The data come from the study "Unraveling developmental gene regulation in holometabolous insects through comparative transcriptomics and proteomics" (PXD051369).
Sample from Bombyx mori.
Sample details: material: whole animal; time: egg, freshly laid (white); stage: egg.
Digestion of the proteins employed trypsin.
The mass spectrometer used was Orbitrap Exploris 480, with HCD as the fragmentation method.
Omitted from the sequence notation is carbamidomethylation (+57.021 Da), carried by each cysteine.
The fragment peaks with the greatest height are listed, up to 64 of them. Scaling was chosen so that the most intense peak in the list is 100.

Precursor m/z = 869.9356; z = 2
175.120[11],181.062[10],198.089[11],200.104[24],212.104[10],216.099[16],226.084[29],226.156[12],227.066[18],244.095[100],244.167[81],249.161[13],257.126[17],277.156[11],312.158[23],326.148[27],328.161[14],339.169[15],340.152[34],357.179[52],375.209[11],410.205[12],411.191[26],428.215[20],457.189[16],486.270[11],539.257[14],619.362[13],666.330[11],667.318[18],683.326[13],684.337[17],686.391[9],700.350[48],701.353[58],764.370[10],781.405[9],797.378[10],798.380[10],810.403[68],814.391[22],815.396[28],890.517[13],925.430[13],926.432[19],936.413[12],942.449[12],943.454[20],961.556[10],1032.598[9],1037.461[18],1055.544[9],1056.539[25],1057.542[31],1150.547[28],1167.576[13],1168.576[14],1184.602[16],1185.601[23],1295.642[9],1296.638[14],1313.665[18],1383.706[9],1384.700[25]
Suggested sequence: QDIAQQLQNPNNMPK (secure)
Chemical formula: C72H119N23O25S; Calculated mass: 1737.8468 Da; Precursor mass error: +5.6 ppm; Bond coverage: 9 of 14; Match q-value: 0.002; Neutral mass: 1737.857 Da; Specificity: one end was not made by the enzyme
Peaks accounted for:
int(AQ) 200.104
int(NP) 212.104
a2 216.099
b2-18 226.084
y2-18 226.156
b2-17 227.066
b2 244.095
y2 244.167
int(QQ) 257.126
int(NPN) 326.148
int(AQQ) 328.161
b3-18 339.169
b3-17 340.152
b3 357.179
y3 375.209
b4-18 410.205
b4-17 411.191
b4 428.215
int(PNNM) 457.189
b5-17 539.257
b6-18 666.330
b6-17 667.318
y6-17 683.326
b6 684.337
y6 700.350
y7 814.391
y8-17 925.430
y8 942.449
y9 1055.544